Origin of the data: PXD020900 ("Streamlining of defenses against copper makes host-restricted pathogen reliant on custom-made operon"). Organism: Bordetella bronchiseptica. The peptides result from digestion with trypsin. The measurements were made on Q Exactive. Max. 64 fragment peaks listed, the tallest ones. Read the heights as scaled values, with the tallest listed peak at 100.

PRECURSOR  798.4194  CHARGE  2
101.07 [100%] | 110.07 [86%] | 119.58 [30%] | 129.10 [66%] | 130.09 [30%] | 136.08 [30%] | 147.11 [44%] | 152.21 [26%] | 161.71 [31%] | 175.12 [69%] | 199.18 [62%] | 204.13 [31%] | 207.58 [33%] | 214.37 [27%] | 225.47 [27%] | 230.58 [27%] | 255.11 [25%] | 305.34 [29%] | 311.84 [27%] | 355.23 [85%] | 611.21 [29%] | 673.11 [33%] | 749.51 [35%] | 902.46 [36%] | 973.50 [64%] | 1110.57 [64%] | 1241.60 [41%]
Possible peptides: {"LLQMHANNREEIK": "90%"}
Elemental formula: C67H114N22O21S
Precursor error: -0.4 ppm
Explained intensity: 57%
Bond coverage: 5 of 12
Protein's organism: Bordetella bronchiseptica
Neutral mass: 1594.824 Da
Fragment matches:
101.07 → Q immonium
110.07 → H immonium
129.10 → y1-H2O
130.09 → y1-NH3
147.11 → y1
199.18 → a2
355.23 → b3
902.46 → y7
973.50 → y8
1110.57 → y9
1241.60 → y10